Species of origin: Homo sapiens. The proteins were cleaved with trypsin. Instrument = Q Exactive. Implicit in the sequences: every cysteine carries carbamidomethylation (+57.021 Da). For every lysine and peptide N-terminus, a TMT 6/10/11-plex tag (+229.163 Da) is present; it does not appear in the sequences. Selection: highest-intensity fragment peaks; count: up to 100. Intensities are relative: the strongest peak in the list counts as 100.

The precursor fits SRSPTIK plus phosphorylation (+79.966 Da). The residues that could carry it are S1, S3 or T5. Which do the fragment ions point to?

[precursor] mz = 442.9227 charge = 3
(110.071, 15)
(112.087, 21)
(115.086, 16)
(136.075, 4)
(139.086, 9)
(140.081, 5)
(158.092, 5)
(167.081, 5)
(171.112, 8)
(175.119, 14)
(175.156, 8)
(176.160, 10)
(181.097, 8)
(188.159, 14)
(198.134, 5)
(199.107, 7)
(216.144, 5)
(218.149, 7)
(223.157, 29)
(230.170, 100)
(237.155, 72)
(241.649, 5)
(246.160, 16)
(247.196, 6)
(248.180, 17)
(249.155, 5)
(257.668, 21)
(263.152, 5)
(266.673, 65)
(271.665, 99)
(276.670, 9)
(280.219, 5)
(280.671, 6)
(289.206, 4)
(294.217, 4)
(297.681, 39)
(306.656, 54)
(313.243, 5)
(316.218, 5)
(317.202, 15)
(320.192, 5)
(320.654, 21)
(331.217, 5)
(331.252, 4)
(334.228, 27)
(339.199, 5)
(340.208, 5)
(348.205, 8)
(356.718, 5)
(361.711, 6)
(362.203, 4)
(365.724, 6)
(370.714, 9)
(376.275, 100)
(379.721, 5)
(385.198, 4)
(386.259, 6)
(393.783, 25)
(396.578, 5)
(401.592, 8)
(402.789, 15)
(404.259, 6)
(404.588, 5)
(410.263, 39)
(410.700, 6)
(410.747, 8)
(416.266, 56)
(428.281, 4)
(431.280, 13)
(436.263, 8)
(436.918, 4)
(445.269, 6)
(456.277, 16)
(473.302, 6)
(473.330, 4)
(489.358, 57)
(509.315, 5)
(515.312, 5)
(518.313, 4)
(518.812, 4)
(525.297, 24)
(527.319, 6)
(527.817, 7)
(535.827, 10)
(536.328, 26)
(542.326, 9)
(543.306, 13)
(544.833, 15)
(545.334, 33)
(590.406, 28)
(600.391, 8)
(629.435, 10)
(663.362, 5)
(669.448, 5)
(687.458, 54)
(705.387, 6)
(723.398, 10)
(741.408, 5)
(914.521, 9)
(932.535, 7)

SRS[Phospho]PTIK, with S3 as the site. b(2)^2 at 237.155, b(1) at 317.202 and b(2) at 473.302: consistent with S3, not with S1. b(3)^2 at 320.654, y(3) at 590.406 and y(4) at 687.458 will fit S3 but will not fit T5.

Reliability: confident
Fragment annotation: R-17 immonium 112.087, tag ion 230.170, b(2)^2 237.155, b(3)-98^2 271.665, a(1) 289.206, b(1) 317.202, b(4)-98^2 320.192, b(3)^2 320.654, b(5)-98^2 370.714, y(1) 376.275, prec-98^3 410.263, b(5)-18^2 410.700, prec-18^3 436.918, b(2)-17 456.277, b(2) 473.302, y(2) 489.358, b(3)-98 542.326, y(3) 590.406, y(4)-18 669.448, y(4) 687.458